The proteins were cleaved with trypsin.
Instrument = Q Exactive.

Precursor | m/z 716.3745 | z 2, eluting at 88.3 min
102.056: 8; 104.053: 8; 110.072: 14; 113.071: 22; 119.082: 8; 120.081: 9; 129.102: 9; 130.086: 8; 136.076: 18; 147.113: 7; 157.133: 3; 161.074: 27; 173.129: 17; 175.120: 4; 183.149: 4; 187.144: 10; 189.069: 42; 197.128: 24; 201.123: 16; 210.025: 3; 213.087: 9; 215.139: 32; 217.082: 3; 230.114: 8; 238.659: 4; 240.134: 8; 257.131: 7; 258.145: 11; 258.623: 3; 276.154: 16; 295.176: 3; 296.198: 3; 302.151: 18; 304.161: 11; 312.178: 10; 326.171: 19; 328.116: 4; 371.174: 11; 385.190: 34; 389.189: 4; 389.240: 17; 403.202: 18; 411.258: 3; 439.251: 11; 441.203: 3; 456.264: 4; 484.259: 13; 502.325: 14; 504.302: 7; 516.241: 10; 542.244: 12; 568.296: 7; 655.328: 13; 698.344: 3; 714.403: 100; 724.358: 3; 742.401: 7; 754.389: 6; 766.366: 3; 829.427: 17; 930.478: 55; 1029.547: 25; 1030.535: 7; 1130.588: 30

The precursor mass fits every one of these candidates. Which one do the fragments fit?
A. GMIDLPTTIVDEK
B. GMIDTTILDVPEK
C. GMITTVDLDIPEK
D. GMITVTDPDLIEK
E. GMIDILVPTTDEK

The peptide is GMITVTDPDLIEK (D). b and y ions matched in the spectrum: 6 for A, 5 for B, 9 for C, 12 for D and 5 for E.

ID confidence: 0.99
Assignments: immonium E 102.056 | immonium M 104.053 | y(1)-H2O 129.102 | y(1)-NH3 130.086 | y(1) 147.113 | a(2) 161.074 | internal-TV-CO 173.129 | internal-IT-CO 187.144 | b(2) 189.069 | internal-IT-H2O 197.128 | internal-TV 201.123 | internal-DP 213.087 | internal-IT 215.139 | internal-TD 217.082 | y(2)-H2O 258.145 | y(2) 276.154 | b(3) 302.151 | internal-PDL 326.171 | internal-DPD 328.116 | b(4)-H2O 385.190 | y(3) 389.240 | b(4) 403.202 | b(5)-H2O 484.259 | y(4) 502.325 | internal-PDLIE 568.296 | y(6) 714.403 | y(7) 829.427 | y(8) 930.478 | y(9) 1029.547 | y(10) 1130.588